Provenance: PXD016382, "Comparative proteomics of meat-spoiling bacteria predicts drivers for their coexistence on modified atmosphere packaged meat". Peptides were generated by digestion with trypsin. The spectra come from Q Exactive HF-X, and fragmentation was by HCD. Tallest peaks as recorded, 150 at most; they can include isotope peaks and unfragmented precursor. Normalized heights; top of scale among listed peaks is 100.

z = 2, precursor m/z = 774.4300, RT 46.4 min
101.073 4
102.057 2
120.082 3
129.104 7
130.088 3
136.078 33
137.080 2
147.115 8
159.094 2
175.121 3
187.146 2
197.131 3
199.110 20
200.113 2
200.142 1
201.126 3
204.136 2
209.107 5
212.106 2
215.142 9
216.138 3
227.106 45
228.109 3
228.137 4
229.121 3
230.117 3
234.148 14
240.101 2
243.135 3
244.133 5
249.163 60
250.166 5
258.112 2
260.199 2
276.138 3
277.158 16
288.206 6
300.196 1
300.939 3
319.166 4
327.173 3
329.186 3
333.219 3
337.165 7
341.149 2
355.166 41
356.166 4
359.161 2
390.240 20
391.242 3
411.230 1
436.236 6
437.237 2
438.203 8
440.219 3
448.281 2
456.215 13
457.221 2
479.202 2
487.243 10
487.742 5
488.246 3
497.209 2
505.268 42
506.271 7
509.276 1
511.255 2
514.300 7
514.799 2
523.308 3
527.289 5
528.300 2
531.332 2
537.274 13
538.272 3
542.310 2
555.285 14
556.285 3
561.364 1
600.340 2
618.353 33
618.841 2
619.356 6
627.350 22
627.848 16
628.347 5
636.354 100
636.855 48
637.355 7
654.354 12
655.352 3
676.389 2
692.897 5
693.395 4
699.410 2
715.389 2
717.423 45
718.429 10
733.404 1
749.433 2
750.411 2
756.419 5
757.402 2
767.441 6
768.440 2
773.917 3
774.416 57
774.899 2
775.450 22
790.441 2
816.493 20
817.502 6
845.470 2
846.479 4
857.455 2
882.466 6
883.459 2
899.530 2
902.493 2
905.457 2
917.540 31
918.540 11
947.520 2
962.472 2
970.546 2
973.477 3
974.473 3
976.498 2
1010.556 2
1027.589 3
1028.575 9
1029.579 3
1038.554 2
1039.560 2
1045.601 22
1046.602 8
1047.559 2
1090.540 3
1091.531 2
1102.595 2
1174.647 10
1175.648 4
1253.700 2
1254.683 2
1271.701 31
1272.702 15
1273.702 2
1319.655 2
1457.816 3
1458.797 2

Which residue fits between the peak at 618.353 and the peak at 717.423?
The match is valine (V): gap 99.070, residue mass 99.068.

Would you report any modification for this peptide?
Yes. To report: deamidation on N10.

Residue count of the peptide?
Length: 14 residues.

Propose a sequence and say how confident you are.
YLPEQTVVLN(+0.98)GVSK
Probability: 99%

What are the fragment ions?
101.073 (immonium Q), 102.057 (immonium E), 129.104 (y1-H2O), 130.088 (y1-NH3), 136.078 (immonium Y), 137.080 (immonium Y iso1), 147.115 (y1), 199.110 (int PE-CO), 200.113 (int PE-CO iso1), 201.126 (int TV), 212.106 (int QT-H2O), 216.138 (y2-H2O), 227.106 (int PE), 228.109 (int PE iso1), 229.121 (int LN(+0.98)), 230.117 (int QT), 234.148 (y2), 240.101 (int EQ-H2O), 244.133 (int GVS), 249.163 (a2), 250.166 (a2 iso1), 258.112 (int EQ), 277.158 (b2), 300.196 (int TVV), 329.186 (int QTV), 333.219 (y3), 341.149 (int EQT-H2O), 355.166 (int PEQ), 356.166 (int PEQ iso1), 359.161 (int EQT), 390.240 (y4), 391.242 (y4 iso1), 456.215 (int PEQT), 457.221 (int PEQT iso1), 505.268 (y5), 506.271 (y5 iso1), 514.300 (y10-H2O^2), 514.799 (y10-H2O^2 iso1), 523.308 (y10^2), 555.285 (int PEQTV), 556.285 (int PEQTV iso1), 600.340 (y6-H2O), 618.353 (y6), 619.356 (y6 iso1), 627.350 (y12-H2O^2), 627.848 (y12-H2O^2 iso1), 628.347 (y12-H2O^2 iso2), 636.354 (y12^2), 636.855 (y12^2 iso1), 637.355 (y12^2 iso2), 654.354 (int PEQTVV), 655.352 (int PEQTVV iso1), 692.897 (y13^2), 693.395 (y13^2 iso1), 699.410 (y7-H2O), 717.423 (y7), 718.429 (y7 iso1), 816.493 (y8), 817.502 (y8 iso1), 899.530 (y9-H2O), 917.540 (y9), 918.540 (y9 iso1), 1027.589 (y10-H2O), 1028.575 (y10-NH3), 1029.579 (y10-NH3 iso1), 1045.601 (y10), 1046.602 (y10 iso1), 1174.647 (y11), 1175.648 (y11 iso1), 1253.700 (y12-H2O), 1254.683 (y12-NH3), 1271.701 (y12), 1272.702 (y12 iso1), 1273.702 (y12 iso2)

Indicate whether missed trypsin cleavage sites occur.
None present.

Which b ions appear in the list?
b2.

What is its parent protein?
Aminotransferase (KII88_07365, A0AB35G112, Leuconostoc gelidum), residues 228 to 241; it is shared, with other genes numbering 2.